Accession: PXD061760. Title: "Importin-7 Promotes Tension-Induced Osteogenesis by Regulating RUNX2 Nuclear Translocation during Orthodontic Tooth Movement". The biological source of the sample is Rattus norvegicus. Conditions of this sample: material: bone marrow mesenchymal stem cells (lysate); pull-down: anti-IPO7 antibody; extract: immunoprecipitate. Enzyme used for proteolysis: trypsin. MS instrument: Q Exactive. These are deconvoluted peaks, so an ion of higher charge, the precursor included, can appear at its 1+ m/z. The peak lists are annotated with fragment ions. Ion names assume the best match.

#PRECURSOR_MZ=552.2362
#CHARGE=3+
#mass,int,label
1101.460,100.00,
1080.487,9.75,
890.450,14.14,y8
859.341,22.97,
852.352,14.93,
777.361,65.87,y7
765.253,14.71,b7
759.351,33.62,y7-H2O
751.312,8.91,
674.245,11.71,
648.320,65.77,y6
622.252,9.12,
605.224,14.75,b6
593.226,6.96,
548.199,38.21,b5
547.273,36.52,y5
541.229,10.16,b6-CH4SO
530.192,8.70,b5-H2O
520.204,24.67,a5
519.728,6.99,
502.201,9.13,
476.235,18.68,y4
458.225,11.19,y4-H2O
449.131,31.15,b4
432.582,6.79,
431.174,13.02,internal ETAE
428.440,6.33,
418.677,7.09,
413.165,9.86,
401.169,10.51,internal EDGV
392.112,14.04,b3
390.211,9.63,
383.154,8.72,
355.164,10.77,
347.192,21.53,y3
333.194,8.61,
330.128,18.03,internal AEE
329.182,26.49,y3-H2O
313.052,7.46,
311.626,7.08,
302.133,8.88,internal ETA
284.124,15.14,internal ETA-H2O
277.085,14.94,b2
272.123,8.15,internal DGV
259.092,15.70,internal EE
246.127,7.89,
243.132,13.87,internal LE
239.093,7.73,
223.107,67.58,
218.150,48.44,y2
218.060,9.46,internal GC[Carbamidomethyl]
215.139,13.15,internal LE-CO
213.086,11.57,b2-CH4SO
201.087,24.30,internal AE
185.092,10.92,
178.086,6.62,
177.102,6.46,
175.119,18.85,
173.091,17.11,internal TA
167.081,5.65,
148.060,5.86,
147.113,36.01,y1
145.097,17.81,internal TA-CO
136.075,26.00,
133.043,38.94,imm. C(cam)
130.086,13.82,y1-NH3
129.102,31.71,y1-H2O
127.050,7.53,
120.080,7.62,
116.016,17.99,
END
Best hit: M[Oxidation]EDGVGC[Carbamidomethyl]LETAEEAK
Reliability: 99%
Elemental formula: C65H107N17O29S2; Calculated mass: 1653.6862 Da; Precursor mass error: +0.3 ppm; Share of listed intensity explained: 63%; Backbone bonds with an ion: 13 of 14; Taxon: Rattus norvegicus; Order not shown by the fragments: M1-E2